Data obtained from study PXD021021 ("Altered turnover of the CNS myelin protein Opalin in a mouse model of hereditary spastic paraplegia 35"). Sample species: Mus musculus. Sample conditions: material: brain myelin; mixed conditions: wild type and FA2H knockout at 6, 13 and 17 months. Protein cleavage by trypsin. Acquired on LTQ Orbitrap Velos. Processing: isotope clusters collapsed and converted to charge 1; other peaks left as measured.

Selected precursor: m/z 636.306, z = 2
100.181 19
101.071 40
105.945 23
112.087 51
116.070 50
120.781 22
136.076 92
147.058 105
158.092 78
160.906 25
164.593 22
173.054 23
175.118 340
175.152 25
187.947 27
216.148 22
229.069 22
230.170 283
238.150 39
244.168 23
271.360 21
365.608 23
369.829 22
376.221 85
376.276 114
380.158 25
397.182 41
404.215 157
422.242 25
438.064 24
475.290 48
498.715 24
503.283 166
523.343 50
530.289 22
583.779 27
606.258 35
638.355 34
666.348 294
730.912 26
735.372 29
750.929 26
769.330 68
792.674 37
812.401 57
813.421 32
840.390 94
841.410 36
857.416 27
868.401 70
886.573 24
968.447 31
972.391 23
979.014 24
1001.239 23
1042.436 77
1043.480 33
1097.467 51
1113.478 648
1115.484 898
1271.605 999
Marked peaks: 175.118 y1 +R, 606.258 y4 +C[Propionamide]QE, 769.330 y5 +Y, 868.401 y6 +V, 404.215 b1 +[TMT6plex]-C[Propionamide], 503.283 b2 +V, 666.348 b3 +Y, 840.390 b4 +C[Propionamide], 968.447 b5 +Q, 158.092 y1-NH3, 376.221 a1, 475.290 a2, 638.355 a3, 812.401 a4, 1271.605 p, 101.071 Imm-Q, 112.087 Imm-R-NH3, 136.076 Imm-Y, 230.170 whole tag
First choice: [TMT6plex]-C[Propionamide]VYC[Propionamide]QER
Confidence: high, 99%
Modifications: a TMT 6/10/11-plex tag on the N-terminus, propionamide on C1 and propionamide on C4; Chemical formula: C50[13C]4H87N14[15N]O16S2; Share of listed intensity explained: 51%; Cleavages seen: 6 of 6; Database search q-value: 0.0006; Taxon: Mus musculus